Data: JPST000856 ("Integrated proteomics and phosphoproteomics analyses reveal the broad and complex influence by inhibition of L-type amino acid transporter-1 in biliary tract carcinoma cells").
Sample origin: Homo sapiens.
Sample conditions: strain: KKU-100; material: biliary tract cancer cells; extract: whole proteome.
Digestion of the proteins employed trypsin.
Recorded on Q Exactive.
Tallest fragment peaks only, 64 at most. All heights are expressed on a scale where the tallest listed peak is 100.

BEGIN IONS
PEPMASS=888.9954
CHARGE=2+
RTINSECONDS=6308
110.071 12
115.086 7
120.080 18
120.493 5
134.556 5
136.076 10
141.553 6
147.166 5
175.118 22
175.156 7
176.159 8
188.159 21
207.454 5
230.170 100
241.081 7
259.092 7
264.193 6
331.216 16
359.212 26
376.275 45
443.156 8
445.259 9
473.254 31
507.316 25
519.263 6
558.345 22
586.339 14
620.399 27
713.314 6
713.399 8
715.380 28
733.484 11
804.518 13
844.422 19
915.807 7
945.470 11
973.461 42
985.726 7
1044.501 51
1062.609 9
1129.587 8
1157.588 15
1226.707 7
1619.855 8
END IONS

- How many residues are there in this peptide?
  The peptide is 11 residues long.

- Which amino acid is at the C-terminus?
  Lysine (K).

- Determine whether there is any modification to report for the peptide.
  Yes. Modification(s): a TMT 6/10/11-plex tag on the N-terminus and a TMT 6/10/11-plex tag on K11.

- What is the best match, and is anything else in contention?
  (tmt)-ENLEEEAIIMK(tmt) (near certain)

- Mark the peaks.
  376.275 [y1+], 507.316 [y2+], 620.399 [y3+], 733.484 [y4+], 804.518 [y5+], 1062.609 [y7+], 359.212 [b1+], 473.254 [b2+], 586.339 [b3+], 715.380 [b4+], 844.422 [b5+], 973.461 [b6+], 1044.501 [b7+], 1157.588 [b8+], 331.216 [a1+], 445.259 [a2+], 558.345 [a3+], 945.470 [a6+], 1129.587 [a8+], 241.081 [internal EE-H2O], 259.092 [internal EE], 230.170 [tag ion]

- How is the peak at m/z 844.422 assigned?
  Ion: b5+. m/z: 844.422. Corresponds to the first 5 residues (ENLEE), charge 1+.

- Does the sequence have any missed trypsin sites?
  There are none.

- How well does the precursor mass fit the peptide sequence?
  Calc. m/z 888.9945, error +1.0 ppm.

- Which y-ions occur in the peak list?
  y1, y2, y3, y4, y5 and y7.